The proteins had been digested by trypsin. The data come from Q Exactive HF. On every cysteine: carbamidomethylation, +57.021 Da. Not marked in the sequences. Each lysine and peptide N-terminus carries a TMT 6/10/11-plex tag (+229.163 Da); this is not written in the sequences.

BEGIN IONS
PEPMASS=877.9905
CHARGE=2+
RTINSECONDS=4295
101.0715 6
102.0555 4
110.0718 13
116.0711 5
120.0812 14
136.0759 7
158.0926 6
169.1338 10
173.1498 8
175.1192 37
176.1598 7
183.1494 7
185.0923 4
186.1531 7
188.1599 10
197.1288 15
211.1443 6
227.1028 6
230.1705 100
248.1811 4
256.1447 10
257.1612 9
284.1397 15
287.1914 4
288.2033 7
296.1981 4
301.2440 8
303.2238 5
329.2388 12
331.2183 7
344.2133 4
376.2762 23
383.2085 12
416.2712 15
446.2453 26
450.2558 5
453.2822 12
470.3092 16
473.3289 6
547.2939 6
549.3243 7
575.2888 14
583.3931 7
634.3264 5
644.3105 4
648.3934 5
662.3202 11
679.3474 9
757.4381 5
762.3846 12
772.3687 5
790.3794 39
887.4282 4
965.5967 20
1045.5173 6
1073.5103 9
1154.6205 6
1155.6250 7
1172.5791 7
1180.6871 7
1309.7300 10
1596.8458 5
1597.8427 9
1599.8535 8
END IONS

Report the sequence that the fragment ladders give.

Neutral mass 1753.966 Da (precursor m/z 877.9905, 2+).

We read the y series from the C-terminus, starting from water plus a proton (19.018):
y1 175.1192: +156.1014 = R
y(n) 470.3092: +295.1900 = residues not identified by this step
y(n) 583.3931: +113.0839 = L/I
y(n) 965.5967: +382.2036 = residues not identified by this step
y(n) 1180.6871: +215.0904 = tentatively N + T, or Q + S, order unknown
y(n) 1309.7300: +129.0429 = E
Step from the last y ion to MH+: 445.24 = tentatively D + T, or E + S, after taking off the terminal +229.16, order unknown

b ions in order from the N-terminus, measured from a proton (1.007):
b1 331.2183: +330.2110 = T with the terminal +229.16
b2 446.2453: +115.0270 = D
b3 575.2888: +129.0435 = E
b4 662.3202: +87.0314 = S
b5 790.3794: +128.0592 = Q
b6 887.4282: +97.0488 = P
b7 1073.5103: +186.0821 = W
b8 1172.5791: +99.0688 = V

The steps fix TDESQPWVL{295.1900}R, where a mass stands for residues that they leave open. Read L as L or I.

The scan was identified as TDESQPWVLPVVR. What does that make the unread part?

PVV weighs 295.190, for the gap of 295.1900.
The whole peptide comes to 1753.957 Da, against 1753.966 measured.

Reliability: 99%
Fragment ions: 230.1705 [intact tag], 790.3794 [b5], 175.1192 [y1], 446.2453 [b2], 965.5967 [y8], 470.3092 [y4], 575.2888 [b3], 762.3846 [a5], 383.2085 [internal PWV], 453.2822 [y4-NH3], 662.3202 [b4], 1309.7300 [y11], 1073.5103 [b7], 257.1612 [y2-NH3], 331.2183 [b1], 583.3931 [y5], 1180.6871 [y10], 1172.5791 [b8], 158.0926 [y1-NH3], 547.2939 [a3], 1045.5173 [a7], 101.0715 [imm(Q)], 634.3264 [a4], 303.2238 [a1], 772.3687 [b5-H2O], 644.3105 [b4-H2O], 296.1981 [internal PVV], 887.4282 [b6], 102.0555 [imm(E)]